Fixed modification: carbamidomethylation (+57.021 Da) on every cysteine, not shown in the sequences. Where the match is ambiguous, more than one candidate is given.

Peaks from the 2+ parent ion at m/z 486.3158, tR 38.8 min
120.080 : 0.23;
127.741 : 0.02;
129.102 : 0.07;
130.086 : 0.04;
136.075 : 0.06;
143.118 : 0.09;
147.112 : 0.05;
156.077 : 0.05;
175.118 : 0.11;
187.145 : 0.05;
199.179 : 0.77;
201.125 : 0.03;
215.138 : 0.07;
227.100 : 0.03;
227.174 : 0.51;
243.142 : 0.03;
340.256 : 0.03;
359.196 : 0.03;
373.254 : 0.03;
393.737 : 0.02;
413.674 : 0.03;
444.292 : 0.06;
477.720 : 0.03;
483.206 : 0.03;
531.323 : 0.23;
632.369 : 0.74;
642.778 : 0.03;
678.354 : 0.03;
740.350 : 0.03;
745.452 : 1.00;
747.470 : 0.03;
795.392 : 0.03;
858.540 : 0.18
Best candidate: ILITSAVVR
ID confidence: 99%
Not ruled out: n/a
Modified residues: none | Formula: C44H82N12O12 | Calculated monoisotopic mass: 970.6175 Da | Precursor error: -0.5 ppm | Share of listed intensity explained: 79% | Backbone bonds with an ion: 7 of 8
Peak labels:
y1+: 175.118
y3+: 373.254
y4+: 444.292
y5+: 531.323
y6+: 632.369
y7+: 745.452
y8+: 858.540
b2+: 227.174
b3+: 340.256
a2+: 199.179
internal-IT-CO: 187.145
internal-IT: 215.138

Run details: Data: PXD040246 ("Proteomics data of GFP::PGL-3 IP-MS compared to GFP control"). The biological material was derived from Caenorhabditis elegans. Immunoprecipitation-mass spectrometry was used to identify protein components of PGL granules in heat-stressed Caenorhabditis elegans embryos. GFP::PGL-3 was pulled down with GFP-Trap beads from extracts of embryos grown at 26 °C and compared with a GFP-only control pull-down. Sample details: material: embryos; treatment: heat stress (26 °C); extract: GFP-Trap immunoprecipitation. The proteins underwent trypsin digestion. Fragment spectra were generated by HCD and measured on Orbitrap Exploris 480.